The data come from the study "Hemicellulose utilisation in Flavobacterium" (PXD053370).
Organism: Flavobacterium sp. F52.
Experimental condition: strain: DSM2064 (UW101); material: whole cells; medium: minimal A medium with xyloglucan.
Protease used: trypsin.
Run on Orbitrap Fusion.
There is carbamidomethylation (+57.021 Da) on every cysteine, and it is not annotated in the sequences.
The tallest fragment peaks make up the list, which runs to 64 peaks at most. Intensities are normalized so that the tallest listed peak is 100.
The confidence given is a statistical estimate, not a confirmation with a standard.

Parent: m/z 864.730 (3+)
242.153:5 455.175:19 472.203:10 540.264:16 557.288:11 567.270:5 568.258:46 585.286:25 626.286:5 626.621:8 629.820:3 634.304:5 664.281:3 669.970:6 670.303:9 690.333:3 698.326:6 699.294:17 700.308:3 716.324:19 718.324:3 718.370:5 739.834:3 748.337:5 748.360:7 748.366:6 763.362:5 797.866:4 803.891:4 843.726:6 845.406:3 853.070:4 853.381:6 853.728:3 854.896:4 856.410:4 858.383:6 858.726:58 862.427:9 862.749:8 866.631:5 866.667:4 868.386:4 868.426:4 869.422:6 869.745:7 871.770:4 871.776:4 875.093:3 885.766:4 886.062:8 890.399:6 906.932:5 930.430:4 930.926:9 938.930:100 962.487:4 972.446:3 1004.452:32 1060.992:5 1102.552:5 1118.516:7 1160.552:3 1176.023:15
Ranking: {"QLDDIMPANVNTEM[Oxidation]SNHYNITR": 0.90}
Elemental formula: C107H170N32O39S2
Theoretical neutral mass: 2591.1744 Da
Explained intensity: 66%
Backbone bonds with an ion: 9 of 21
Observed mass: 2591.168 Da
Order taken from the database: Q1-L2, N11-R22
Peak assignments: y12++ at 748.337, y13++ +V at 797.866, y14++ +N at 854.896, y15++ +A at 890.399, y16++ +P at 938.930, y17++ +M at 1004.452, y18++ +I at 1060.992, y19++ +D at 1118.516, y20++ +D at 1176.023, b2 +QL at 242.153, b4 +DD at 472.203, b5 +I at 585.286, b6 +M at 716.324, y16-CH4SO++ at 906.932, y16-NH3++ at 930.430, b4-NH3 at 455.175, b5-H2O at 567.270, b5-NH3 at 568.258, b6-H2O at 698.326, b6-NH3 at 699.294, a5 at 557.288, precursor-H2O+++ at 858.726, y16-NH3++ isotope at 930.926